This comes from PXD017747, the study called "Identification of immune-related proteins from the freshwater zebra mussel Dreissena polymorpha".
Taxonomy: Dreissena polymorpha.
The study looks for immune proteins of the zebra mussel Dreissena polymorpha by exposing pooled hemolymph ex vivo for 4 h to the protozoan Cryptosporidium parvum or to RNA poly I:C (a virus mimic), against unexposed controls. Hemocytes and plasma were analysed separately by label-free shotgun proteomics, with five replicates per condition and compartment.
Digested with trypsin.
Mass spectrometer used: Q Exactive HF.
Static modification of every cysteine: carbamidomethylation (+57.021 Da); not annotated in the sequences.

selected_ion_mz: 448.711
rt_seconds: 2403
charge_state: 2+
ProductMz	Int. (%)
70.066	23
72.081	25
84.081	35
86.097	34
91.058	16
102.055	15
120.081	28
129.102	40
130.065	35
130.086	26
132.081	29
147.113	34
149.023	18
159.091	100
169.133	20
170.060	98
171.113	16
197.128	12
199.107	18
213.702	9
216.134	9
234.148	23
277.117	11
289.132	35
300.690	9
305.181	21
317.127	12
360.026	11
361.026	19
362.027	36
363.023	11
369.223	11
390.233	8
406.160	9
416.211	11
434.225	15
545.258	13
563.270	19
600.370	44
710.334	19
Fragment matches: imm. W at 159.091, y1-H2O at 129.102, imm. K-NH3 at 84.081, y1 at 147.113, imm. F at 120.081, y1-NH3 at 130.086, y2 at 234.148, y3 at 305.181, y5 at 563.270, y6 at 710.334, y4 at 434.225, imm. E at 102.055, y5-H2O at 545.258, y4-H2O at 416.211, int. FEE at 406.160, y2-H2O at 216.134
Ranking:
* WFEEASK: 99%
Mods: none
Chemical formula: C42H57N9O13
Bonds covered: 6 of 6
Protein match: Ferritin (DPMN_167929, A0A9D4IZ26)
Protein positions: 64-70
Species: Dreissena polymorpha
Order taken from the database: none